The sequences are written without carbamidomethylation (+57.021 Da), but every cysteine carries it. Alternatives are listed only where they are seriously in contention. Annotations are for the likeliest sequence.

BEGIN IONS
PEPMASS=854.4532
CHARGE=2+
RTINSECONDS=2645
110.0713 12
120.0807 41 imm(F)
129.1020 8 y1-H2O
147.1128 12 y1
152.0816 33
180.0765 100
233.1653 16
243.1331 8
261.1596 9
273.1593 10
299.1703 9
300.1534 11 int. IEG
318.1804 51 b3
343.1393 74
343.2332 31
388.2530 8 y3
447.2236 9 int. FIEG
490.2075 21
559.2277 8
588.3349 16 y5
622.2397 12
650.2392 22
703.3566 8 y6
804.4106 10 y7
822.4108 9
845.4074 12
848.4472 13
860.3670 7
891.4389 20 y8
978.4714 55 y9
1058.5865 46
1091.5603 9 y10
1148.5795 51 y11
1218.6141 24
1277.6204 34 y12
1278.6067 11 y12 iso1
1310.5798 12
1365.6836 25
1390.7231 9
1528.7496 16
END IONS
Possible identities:
#1 GLFIEGLSSTDAEQLK, 90%
Modified residues: none
Monoisotopic mass: 1706.8727 Da
Bonds covered: 11 of 15
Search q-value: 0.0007
Observed mass: 1706.892 Da
Cleavage: one end was not made by the enzyme
Order not shown by the fragments: G1-F3, A12-E13, Q14-L15

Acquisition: The sample: run type: standard; material: synthetic tryptic peptide pool. Peptides were fragmented with HCD and the spectra were recorded on Orbitrap Fusion ETD. Source: synthetic peptides.